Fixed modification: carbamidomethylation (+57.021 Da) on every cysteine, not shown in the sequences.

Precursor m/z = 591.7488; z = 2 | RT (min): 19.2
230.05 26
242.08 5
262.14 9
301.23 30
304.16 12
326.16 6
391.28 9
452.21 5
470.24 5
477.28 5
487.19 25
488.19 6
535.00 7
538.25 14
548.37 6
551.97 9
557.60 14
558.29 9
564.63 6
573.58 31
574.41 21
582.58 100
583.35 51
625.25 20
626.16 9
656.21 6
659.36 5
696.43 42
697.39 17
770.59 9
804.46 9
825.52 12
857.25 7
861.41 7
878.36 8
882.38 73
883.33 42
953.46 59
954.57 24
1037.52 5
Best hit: NDAGEASFEDK (0.99)
PTMs: none; Calculated monoisotopic mass: 1181.4837 Da; Explained intensity: 72%; Bond coverage: 9 of 10; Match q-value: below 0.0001; Neutral mass: 1181.483 Da
Assigned peaks:
- 230.05: b(2)
- 262.14: y(2)
- 301.23: b(3)
- 304.16: y(5)-H2O 2+
- 391.28: y(3)
- 470.24: b(5)-NH3
- 477.28: y(9) 2+
- 487.19: b(5)
- 488.19: b(5) isotope
- 535.00: y(10) 2+
- 538.25: y(4)
- 558.29: b(6)
- 582.58: p-H2O 2+
- 625.25: y(5)
- 626.16: y(5) isotope
- 696.43: y(6)
- 697.39: y(6) isotope
- 825.52: y(7)
- 882.38: y(8)
- 883.33: y(8) isotope
- 953.46: y(9)
- 954.57: y(9) isotope

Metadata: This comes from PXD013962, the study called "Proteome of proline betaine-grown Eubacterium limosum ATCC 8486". Sample organism: Eubacterium limosum. Experimental condition: strain: ATCC 8486; material: cells; medium: defined medium with 50 mM proline betaine; treatment: growth substrate proline betaine. Cleaved with trypsin. MS/MS acquired on Orbitrap Fusion. The fragment scans are low resolution (about ±0.5 m/z).